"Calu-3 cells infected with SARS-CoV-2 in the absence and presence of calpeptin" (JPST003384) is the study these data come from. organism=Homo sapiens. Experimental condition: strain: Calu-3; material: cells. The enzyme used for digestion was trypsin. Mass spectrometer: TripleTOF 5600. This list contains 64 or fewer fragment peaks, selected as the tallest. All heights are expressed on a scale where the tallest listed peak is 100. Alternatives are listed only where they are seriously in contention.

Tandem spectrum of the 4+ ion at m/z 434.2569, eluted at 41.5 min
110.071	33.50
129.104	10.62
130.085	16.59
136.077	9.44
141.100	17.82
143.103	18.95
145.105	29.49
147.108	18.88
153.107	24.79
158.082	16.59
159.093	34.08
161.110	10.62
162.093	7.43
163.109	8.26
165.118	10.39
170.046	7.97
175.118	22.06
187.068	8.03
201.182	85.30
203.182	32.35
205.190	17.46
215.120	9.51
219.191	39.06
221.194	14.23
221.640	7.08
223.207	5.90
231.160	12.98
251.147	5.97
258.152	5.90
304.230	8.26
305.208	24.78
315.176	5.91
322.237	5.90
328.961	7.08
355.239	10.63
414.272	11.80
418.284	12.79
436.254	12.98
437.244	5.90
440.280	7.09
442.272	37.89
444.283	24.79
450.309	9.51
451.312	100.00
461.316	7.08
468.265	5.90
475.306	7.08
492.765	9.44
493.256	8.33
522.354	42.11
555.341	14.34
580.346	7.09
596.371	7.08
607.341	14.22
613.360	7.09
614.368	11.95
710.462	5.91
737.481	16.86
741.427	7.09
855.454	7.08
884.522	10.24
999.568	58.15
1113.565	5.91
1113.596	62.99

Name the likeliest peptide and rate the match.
{"(itraq8)-RYIFDNVAK(itraq8)": "99%"}

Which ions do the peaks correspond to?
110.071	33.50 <n/a>
129.104	10.62 <n/a>
130.085	16.59 <n/a>
136.077	9.44 <imm(Y)>
141.100	17.82 <n/a>
143.103	18.95 <n/a>
145.105	29.49 <n/a>
147.108	18.88 <n/a>
153.107	24.79 <n/a>
158.082	16.59 <n/a>
159.093	34.08 <n/a>
161.110	10.62 <n/a>
162.093	7.43 <n/a>
163.109	8.26 <n/a>
165.118	10.39 <n/a>
170.046	7.97 <n/a>
175.118	22.06 <n/a>
187.068	8.03 <n/a>
201.182	85.30 <n/a>
203.182	32.35 <n/a>
205.190	17.46 <n/a>
215.120	9.51 <n/a>
219.191	39.06 <n/a>
221.194	14.23 <n/a>
221.640	7.08 <n/a>
223.207	5.90 <n/a>
231.160	12.98 <b(1)²⁺>
251.147	5.97 <n/a>
258.152	5.90 <n/a>
304.230	8.26 <n/a>
305.208	24.78 <n/a>
315.176	5.91 <n/a>
322.237	5.90 <n/a>
328.961	7.08 <n/a>
355.239	10.63 <n/a>
414.272	11.80 <n/a>
418.284	12.79 <n/a>
436.254	12.98 <n/a>
437.244	5.90 <n/a>
440.280	7.09 <n/a>
442.272	37.89 <n/a>
444.283	24.79 <n/a>
450.309	9.51 <n/a>
451.312	100.00 <y(1)>
461.316	7.08 <b(1)>
468.265	5.90 <n/a>
475.306	7.08 <n/a>
492.765	9.44 <n/a>
493.256	8.33 <n/a>
522.354	42.11 <y(2)>
555.341	14.34 <n/a>
580.346	7.09 <n/a>
596.371	7.08 <a(2)>
607.341	14.22 <b(2)-NH3>
613.360	7.09 <n/a>
614.368	11.95 <n/a>
710.462	5.91 <n/a>
737.481	16.86 <n/a>
741.427	7.09 <n/a>
855.454	7.08 <n/a>
884.522	10.24 <b(4)>
999.568	58.15 <b(5)>
1113.565	5.91 <n/a>
1113.596	62.99 <b(6)>